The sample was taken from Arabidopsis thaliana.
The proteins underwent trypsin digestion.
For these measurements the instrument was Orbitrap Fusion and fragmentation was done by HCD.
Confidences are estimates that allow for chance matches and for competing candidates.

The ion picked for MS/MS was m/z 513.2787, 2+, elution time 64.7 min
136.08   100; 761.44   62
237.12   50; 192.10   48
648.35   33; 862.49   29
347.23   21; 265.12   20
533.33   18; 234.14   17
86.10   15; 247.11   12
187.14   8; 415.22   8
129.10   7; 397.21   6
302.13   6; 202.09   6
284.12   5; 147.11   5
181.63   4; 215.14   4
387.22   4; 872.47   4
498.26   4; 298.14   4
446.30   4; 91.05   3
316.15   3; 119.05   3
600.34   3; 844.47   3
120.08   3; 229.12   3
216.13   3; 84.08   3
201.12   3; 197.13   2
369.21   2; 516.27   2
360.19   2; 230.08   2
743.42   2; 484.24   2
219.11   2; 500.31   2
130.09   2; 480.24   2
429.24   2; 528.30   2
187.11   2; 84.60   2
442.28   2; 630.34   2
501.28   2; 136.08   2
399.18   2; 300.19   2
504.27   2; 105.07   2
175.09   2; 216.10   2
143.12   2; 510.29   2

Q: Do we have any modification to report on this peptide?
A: None.

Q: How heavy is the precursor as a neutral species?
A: Evaluating 2 × (m/z − 1.00728) gives 1024.543 Da.

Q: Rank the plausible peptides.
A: YTLDSVLSK - very high, 99%

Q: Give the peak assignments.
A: 84.08: immonium K-NH3, 86.10: immonium L/I, 129.10: y1-H2O, 130.09: y1-NH3, 136.08: immonium Y, 147.11: y1, 187.11: int(SV), 201.12: int(LS), 215.14: y4-NH3++, 216.13: y2-H2O, 229.12: int(LD), 234.14: y2, 237.12: a2, 247.11: b2-H2O, 265.12: b2, 284.12: int(DSV-H2O), 298.14: int(LDS-H2O), 300.19: int(SVL), 302.13: int(DSV), 316.15: int(LDS), 347.23: y3, 360.19: b3-H2O, 387.22: int(SVLS), 415.22: int(LDSV), 446.30: y4, 504.27: precursor-H2O++, 533.33: y5, 630.34: y6-H2O, 648.35: y6, 743.42: y7-H2O, 761.44: y7, 844.47: y8-H2O, 862.49: y8

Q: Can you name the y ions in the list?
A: y1, y2, y3, y4, y5, y6, y7 and y8.